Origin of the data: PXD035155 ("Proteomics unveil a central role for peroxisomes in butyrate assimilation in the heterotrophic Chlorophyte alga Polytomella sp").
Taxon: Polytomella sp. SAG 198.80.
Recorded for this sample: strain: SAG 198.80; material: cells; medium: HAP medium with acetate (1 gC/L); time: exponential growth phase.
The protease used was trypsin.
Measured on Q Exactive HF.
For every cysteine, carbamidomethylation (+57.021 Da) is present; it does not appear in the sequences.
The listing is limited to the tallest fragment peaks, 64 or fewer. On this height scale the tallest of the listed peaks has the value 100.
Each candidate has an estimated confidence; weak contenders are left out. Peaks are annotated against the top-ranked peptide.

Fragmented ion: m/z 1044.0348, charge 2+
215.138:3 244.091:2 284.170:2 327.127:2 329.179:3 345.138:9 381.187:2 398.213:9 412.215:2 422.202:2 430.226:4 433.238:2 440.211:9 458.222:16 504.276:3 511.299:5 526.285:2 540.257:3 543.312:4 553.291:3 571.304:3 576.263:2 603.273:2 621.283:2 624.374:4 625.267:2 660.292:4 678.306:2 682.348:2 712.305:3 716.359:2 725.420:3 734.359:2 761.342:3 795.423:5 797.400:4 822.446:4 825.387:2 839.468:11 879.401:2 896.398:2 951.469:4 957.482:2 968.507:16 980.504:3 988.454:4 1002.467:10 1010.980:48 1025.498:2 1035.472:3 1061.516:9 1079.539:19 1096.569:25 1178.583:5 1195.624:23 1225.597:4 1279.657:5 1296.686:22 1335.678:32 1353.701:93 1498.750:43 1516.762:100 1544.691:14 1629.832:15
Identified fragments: b2 (215.138), int EN (244.091), y2 (284.170), int ENT-18 (327.127), int TVQ (329.179), int ENT (345.138), y3-17 (381.187), y3 (398.213), a5 (430.226), b5-18 (440.211), b5 (458.222), y4 (511.299), a6 (543.312), b6-18 (553.291), b6 (571.304), y5 (624.374), b7-18 (716.359), y6 (725.420), b7 (734.359), y7-17 (822.446), y7 (839.468), y8-17 (951.469), y8 (968.507), y9-17 (1079.539), y9 (1096.569), y10 (1195.624), y11-17 (1279.657), y11 (1296.686), y12-18 (1335.678), y12 (1353.701), y13-18 (1498.750), y13 (1516.762), y14 (1629.832)
Best candidate: ITAGDIYGTVQENTLINHK (secure)
Modified residues: none | Theoretical neutral mass: 2086.0695 Da | Mass error: -6.9 ppm | Bonds covered: 14 of 18 | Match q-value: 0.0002 | Protein: H(+)-transporting two-sector ATPase (PPAR00522_LOCUS7494, A0A6U0VAK8) | Neutral mass: 2086.055 Da | Order not shown by the fragments: I1-T2, A3-D5, H18-K19